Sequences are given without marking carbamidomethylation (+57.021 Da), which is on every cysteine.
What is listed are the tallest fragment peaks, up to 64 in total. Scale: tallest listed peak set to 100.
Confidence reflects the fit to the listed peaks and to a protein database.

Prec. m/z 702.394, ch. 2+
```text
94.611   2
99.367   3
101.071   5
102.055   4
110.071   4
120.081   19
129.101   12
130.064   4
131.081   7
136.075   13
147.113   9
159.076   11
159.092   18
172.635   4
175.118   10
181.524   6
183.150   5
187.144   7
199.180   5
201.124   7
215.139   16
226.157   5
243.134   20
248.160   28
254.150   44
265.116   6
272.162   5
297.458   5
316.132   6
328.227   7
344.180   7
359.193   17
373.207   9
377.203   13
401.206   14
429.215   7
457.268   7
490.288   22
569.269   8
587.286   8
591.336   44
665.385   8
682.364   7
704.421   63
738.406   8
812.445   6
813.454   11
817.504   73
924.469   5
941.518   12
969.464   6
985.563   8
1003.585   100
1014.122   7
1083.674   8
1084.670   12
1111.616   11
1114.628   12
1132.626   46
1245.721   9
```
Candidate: GTLEWLLTLETK
ID confidence: 0.99
PTMs: none
Monoisotopic mass: 1402.7708 Da
Cleavages seen: 10 of 11
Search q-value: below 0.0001
From protein: Lanthionine synthetase C family protein (TGME49_213730, S8FC38)
Location: 267-278
Precursor neutral mass: 1402.773 Da
Identified fragments:
147.11 y(1)
248.16 y(2)
377.20 y(3)
490.29 y(4)
591.34 y(5)
704.42 y(6)
817.50 y(7)
1003.59 y(8)
1132.63 y(9)
1245.72 y(10)
159.08 b(2)
272.16 b(3)
401.21 b(4)
587.29 b(5)
813.45 b(7)
129.10 y(1)-H2O
359.19 y(3)-H2O
985.56 y(8)-H2O
1114.63 y(9)-H2O
254.15 b(3)-H2O
569.27 b(5)-H2O
682.36 b(6)-H2O
131.08 a(2)
373.21 a(4)
187.14 TL-CO internal
215.14 TL internal
243.13 LE internal
316.13 EW internal
328.23 LLT internal
344.18 TLE internal
429.22 LEW internal
457.27 LTLE internal
102.06 imm E
159.09 imm W

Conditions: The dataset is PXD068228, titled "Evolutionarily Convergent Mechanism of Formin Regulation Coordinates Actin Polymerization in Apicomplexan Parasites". The sample was sourced from Toxoplasma gondii ME49. Conditions of this sample: strain: ME49; extract: in-gel tryptic digest. Proteolytic enzyme: trypsin. The mass spectrometer was Orbitrap Eclipse.